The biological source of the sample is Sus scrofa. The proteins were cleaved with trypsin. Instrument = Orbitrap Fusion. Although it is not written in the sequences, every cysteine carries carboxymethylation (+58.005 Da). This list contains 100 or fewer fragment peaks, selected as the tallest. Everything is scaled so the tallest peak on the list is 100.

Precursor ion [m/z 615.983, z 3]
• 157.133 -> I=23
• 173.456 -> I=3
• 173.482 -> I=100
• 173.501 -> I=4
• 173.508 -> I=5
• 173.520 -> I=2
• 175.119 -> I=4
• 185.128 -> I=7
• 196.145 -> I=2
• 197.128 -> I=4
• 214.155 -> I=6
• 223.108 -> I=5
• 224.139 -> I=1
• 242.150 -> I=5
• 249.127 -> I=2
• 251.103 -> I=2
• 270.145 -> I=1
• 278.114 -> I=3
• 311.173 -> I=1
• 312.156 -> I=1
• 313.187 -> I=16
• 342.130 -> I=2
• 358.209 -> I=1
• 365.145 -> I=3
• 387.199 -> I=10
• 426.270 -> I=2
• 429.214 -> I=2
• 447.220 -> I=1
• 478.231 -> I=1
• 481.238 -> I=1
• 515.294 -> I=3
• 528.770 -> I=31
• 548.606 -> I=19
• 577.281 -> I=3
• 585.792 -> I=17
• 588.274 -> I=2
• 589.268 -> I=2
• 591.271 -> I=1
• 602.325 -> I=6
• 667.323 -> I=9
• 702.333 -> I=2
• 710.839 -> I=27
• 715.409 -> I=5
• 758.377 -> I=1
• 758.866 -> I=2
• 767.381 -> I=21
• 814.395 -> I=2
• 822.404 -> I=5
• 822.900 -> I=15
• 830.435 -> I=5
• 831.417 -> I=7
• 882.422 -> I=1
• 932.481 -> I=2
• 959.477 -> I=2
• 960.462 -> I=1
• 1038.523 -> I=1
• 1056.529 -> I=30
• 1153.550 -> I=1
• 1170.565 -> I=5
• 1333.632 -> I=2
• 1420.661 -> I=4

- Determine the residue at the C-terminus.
  That is arginine (R).

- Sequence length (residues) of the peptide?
  The peptide has 16 residues.

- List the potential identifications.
  * AIQISYNPEDLSKPDR 99%

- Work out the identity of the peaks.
  157.133 a2, 175.119 y1, 185.128 b2, 214.155 internal-IQ-CO, 223.108 internal-SY-CO, 242.150 internal-IQ, 251.103 internal-SY, 278.114 internal-YN, 313.187 b3, 342.130 internal-PED, 358.209 y6^2+, 365.145 internal-SYN, 387.199 y3, 426.270 b4, 478.231 internal-ISYN, 515.294 y4, 528.770 y9^2+, 577.281 y10-NH3^2+, 585.792 y10^2+, 602.325 y5, 667.323 y11^2+, 710.839 y12^2+, 715.409 y6, 758.377 y13-H2O^2+, 758.866 y13-NH3^2+, 767.381 y13^2+, 822.404 y14-H2O^2+, 822.900 y14-NH3^2+, 830.435 y7, 831.417 y14^2+, 959.477 y8, 1038.523 y9-H2O, 1056.529 y9, 1153.550 y10-NH3, 1170.565 y10, 1333.632 y11, 1420.661 y12

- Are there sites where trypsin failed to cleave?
  There are none.

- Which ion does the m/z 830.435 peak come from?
  At m/z 830.435 the ion is y7, which denotes the last 7 residues (DLSKPDR), charge 1+.

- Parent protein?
  Fibrinogen gamma chain (FGG, A0A8D1JIK3), residues 90 to 105; number of other genes with the same peptide: 2.

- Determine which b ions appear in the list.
  b2, b3 and b4.